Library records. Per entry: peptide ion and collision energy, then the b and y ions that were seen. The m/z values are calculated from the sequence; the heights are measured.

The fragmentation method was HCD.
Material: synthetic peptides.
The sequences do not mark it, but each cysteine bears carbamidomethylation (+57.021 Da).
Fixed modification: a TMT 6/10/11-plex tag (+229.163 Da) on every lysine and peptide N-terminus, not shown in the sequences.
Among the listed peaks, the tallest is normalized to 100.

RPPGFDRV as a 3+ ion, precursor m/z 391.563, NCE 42
899.4937|2 [b6]
787.4097|18 [y7]
690.3569|47 [y6]
637.3983|3 [b4]
593.3042|67 [y5]
536.2827|26 [y4]
450.2505|86 [b6^2]
394.2085|11 [y7^2]
392.7370|20 [b5^2]
389.2143|27 [y3]
386.2713|14 [b1]
345.6821|14 [y6^2]
319.2028|32 [b4^2]
290.6920|5 [b3^2]
274.1874|100 [y2]
242.1657|8 [b2^2]
195.1108|6 [y3^2]
193.6393|32 [b1^2]
118.0863|9 [y1]

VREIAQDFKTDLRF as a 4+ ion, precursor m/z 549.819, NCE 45
1188.6575|3 [b8]
1041.5890|10 [b7]
926.5621|3 [b6]
735.4011|4 [y10^2]
699.8826|3 [y9^2]
651.3461|7 [y5]
635.8533|4 [y8^2]
625.6962|5 [b12^3]
614.3823|3 [b3]
594.8323|5 [b8^2]
588.0015|44 [b11^3]
578.3398|9 [y7^2]
549.6592|5 [b10^3]
521.2982|68 [b7^2]
515.9766|8 [b9^3]
504.8056|10 [y6^2]
463.7847|14 [b6^2]
435.2714|100 [y3]
399.7554|7 [b5^2]
364.2368|6 [b4^2]
329.2386|11 [b1]
322.1874|5 [y2]
307.6948|20 [b3^2]
243.1735|18 [b2^2]
166.0863|14 [y1]

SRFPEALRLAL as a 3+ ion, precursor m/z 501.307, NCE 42
1030.5883|7 [b7]
1029.6091|9 [y9]
917.5042|5 [b6]
882.5407|34 [y8]
846.4671|5 [b5]
785.4880|23 [y7]
656.4454|45 [y6]
620.3718|4 [b3]
593.8483|3 [b8^2]
593.3588|3 [y10^2]
515.7978|40 [b7^2]
515.3082|17 [y9^2]
473.3033|7 [b2]
472.3242|17 [y4]
459.2558|65 [b6^2]
441.7740|6 [y8^2]
423.7372|47 [b5^2]
359.2159|3 [b4^2]
317.2022|15 [b1]
316.2231|6 [y3]
310.6895|8 [b3^2]
237.1553|100 [b2^2]
203.1390|20 [y2]
132.1019|31 [y1]